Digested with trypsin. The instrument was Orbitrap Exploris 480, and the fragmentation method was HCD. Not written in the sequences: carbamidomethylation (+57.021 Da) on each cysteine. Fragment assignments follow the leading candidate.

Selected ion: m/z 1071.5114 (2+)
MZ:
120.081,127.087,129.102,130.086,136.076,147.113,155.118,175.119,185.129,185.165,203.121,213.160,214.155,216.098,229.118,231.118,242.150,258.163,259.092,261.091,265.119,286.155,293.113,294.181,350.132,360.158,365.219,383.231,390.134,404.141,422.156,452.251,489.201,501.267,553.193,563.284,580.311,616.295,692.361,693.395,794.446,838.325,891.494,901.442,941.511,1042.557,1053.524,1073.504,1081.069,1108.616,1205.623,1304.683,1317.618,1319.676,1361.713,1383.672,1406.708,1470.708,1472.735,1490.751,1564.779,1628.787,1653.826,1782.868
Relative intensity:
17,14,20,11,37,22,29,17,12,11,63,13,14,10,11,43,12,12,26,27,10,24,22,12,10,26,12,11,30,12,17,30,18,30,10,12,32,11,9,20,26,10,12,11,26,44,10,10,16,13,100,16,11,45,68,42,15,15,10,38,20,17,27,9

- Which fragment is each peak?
  120.081	immonium F
129.102	y1-18
130.086	y1-17
136.076	immonium Y
147.113	y1
203.121	a2
214.155	int. IQ-28
216.098	int. QS
231.118	b2
242.150	int. IQ
259.092	int. EE
261.091	int. ME
265.119	int. YT
293.113	int. EY
294.181	y2
360.158	b3
365.219	y3
390.134	int. MEE
422.156	int. EEY
452.251	y4
489.201	b4
553.193	int. MEEY
563.284	y5-17
580.311	y5
693.395	y6
794.446	y7
838.325	b7
941.511	y8
1042.557	y9
1205.623	y10
1304.683	y11
1361.713	y12
1472.735	y13-18
1490.751	y13
1653.826	y14
1782.868	y15

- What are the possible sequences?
  VMEEYEGVYTFTIQSAFK (99%)
Probably mixed in: LVSTLGTSPGGVFETFM[Oxidation]NLR, 2+, precursor 1071.55. Ions: y1 175.119, b2 213.160, y8 1073.504, y12 1383.672, y13 1470.708, y15 1628.787